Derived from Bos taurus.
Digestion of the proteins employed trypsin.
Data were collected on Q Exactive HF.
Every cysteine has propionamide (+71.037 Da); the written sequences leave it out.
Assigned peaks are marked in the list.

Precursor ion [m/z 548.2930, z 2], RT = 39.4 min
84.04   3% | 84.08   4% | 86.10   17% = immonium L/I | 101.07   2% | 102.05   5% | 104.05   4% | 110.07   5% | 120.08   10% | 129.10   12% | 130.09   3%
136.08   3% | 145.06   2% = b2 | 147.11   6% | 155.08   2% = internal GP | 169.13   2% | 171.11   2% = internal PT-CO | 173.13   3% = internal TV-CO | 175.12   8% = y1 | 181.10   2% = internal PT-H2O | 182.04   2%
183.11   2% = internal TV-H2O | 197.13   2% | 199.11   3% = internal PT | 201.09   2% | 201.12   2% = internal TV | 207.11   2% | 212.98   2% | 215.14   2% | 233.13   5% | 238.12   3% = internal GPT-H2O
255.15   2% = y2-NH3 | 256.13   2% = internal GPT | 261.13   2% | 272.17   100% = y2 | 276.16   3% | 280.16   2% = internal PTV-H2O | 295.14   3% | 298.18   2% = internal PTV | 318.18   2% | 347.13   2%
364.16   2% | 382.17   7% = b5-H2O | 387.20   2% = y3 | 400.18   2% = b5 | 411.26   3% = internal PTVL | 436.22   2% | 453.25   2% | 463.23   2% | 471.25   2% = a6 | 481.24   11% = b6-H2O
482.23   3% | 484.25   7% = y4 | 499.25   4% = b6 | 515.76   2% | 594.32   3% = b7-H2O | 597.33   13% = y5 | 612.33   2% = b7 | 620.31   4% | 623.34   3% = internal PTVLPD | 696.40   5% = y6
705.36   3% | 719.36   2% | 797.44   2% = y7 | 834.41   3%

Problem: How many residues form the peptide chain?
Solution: Residues: 11.

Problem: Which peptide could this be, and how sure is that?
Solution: SGGPTVLPDPR
How sure: 0.99
Alternatives: none found

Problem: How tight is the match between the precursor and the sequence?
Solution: Theory gives m/z 548.2933; the error is then -0.5 ppm.

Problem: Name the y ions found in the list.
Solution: y1, y2, y3, y4, y5, y6 and y7.

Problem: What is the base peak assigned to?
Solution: m/z 272.17 is due to y2, that is, the last 2 residues (PR), charge 1+.

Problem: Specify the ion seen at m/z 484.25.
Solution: m/z 484.25, ion y4, the last 4 residues (PDPR), charge 1+.